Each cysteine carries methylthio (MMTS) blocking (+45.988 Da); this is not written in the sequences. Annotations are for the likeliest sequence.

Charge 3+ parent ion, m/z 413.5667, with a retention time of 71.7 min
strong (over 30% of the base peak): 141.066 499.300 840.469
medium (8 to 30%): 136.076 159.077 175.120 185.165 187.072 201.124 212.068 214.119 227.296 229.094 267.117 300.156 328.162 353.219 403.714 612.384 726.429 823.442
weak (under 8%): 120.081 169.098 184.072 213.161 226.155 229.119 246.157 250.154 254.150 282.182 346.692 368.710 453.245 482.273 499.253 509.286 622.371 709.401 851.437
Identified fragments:
m/z 175.12: y1
m/z 246.16: y2
m/z 499.30: y5
m/z 250.15: y5^2+
m/z 612.38: y6
m/z 726.43: y7
m/z 840.47: y8
m/z 187.07: b2
m/z 300.16: b3
m/z 482.27: y5-NH3
m/z 709.40: y7-NH3
m/z 823.44: y8-NH3
m/z 159.08: a2
m/z 141.07: int. GT[-18.0106]
m/z 185.17: int. LV-CO
m/z 201.12: int. DL-CO
m/z 213.16: int. LV
m/z 214.12: int. VN
m/z 229.09: int. NN
m/z 229.12: int. DL
m/z 254.15: int. LGT[-18.0106]
m/z 328.16: int. VNN
Assignment: ADLVNNLGT[-18.0106]IAR (85%) or something else (15%)
Mods: dehydration on T9 | Theoretical neutral mass: 1237.6779 Da | Intensity explained: 74% | Bond coverage: 8 of 11 | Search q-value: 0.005 | Observed mass: 1237.678 Da | Order not shown by the fragments: A1-D2, G8-I10

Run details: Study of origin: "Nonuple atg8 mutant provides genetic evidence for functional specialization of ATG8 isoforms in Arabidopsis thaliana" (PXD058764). The sample originates from Arabidopsis thaliana. The sample: strain: Col-0; material: seedlings, 7-day-old; extract: streptavidin pull-down of biotinylated proteins, on-bead trypsin digest. The proteins were cleaved with trypsin. Setup: Orbitrap Exploris 480, HCD.